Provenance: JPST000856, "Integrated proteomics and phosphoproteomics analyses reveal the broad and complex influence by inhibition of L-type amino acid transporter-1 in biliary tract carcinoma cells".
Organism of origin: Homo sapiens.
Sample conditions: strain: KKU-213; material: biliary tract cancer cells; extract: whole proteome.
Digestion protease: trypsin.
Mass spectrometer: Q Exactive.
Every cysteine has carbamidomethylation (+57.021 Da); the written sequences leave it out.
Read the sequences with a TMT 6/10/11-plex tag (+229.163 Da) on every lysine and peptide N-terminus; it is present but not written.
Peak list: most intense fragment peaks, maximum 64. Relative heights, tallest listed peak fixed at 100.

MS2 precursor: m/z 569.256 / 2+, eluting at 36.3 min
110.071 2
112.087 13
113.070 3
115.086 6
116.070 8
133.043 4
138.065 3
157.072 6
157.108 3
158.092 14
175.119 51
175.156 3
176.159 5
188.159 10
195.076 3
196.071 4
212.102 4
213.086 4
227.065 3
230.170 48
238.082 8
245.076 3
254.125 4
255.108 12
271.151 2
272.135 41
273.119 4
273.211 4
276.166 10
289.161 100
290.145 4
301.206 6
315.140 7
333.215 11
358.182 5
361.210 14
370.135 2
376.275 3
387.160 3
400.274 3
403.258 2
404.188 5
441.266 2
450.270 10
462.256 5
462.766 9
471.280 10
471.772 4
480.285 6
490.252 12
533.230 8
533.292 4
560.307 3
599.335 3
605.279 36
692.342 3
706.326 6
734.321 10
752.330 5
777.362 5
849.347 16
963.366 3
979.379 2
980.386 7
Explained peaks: {"imm. R-NH3": 112.087, "y1-H2O": 157.108, "y1-NH3": 158.092, "y1": 175.119, "ED-H2O internal": 227.065, "intact tag": 230.170, "ED internal": 245.076, "y2-H2O": 271.151, "y2-NH3": 272.135, "y2": 289.161, "a1": 333.215, "b1": 361.210, "y3-NH3": 387.160, "y3": 404.188, "a2": 462.256, "b2": 490.252, "y4": 533.230, "b3": 605.279, "a4": 706.326, "b4": 734.321, "b5": 849.347}
Candidate sequences:
1. MEDEN(+0.98)NR	near certain, 99%
Mods: deamidation on N5
Chemical formula: C41[13C]4H73N12[15N]O19S
Explained intensity: 65%
Backbone bonds with an ion: 6 of 6
Protein match: Protein HEXIM1 (HEXIM1, O94992)
Organism: Homo sapiens
Measured neutral mass: 1136.497 Da
Order not shown by the fragments: none